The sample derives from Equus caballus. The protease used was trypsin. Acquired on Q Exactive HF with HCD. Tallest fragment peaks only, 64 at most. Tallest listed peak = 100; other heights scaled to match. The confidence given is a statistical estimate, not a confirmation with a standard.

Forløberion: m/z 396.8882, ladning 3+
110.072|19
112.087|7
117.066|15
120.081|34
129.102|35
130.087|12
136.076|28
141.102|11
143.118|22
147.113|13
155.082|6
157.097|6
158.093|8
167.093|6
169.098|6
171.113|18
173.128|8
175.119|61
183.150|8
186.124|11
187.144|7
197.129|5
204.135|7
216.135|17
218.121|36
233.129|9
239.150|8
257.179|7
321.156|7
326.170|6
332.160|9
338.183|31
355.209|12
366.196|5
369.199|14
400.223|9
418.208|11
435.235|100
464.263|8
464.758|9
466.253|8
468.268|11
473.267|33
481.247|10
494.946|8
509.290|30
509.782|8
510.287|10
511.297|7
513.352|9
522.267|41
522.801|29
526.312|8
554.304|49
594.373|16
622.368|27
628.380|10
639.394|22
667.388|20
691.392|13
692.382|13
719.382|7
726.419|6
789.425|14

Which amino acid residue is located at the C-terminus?
Arginine, R.

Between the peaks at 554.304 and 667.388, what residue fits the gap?
Taking the difference yields 113.084, in agreement with leucine or isoleucine (L/I), residue mass 113.084.

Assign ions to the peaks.
175.119 -> y1 +R, 338.183 -> y2 +Y, 435.235 -> y3 +P, 218.121 -> y3^2, 522.267 -> y4 +S, 789.425 -> y7 +PGL, 473.267 -> y8^2 +R, 522.801 -> y9^2 +V, 554.304 -> b5, 667.388 -> b6 +L, 158.093 -> y1-17, 321.156 -> y2-17, 418.208 -> y3-17, 464.263 -> y8-18^2, 464.758 -> y8-17^2, 369.199 -> b7-17^2, 117.066 -> a1, 216.135 -> a2, 526.312 -> a5, 639.394 -> a6, 143.118 -> int(GL-28), 155.082 -> int(PG), 171.113 -> int(GL), 112.087 -> immonium R-17, 136.076 -> immonium Y

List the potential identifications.
[+57.0215]-SVRPGLSPYR
P(correct): 90%

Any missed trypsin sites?
There are none.

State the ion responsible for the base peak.
The peak at m/z 435.235 is the ion y3, which here means the last 3 residues (PYR), charge 1+.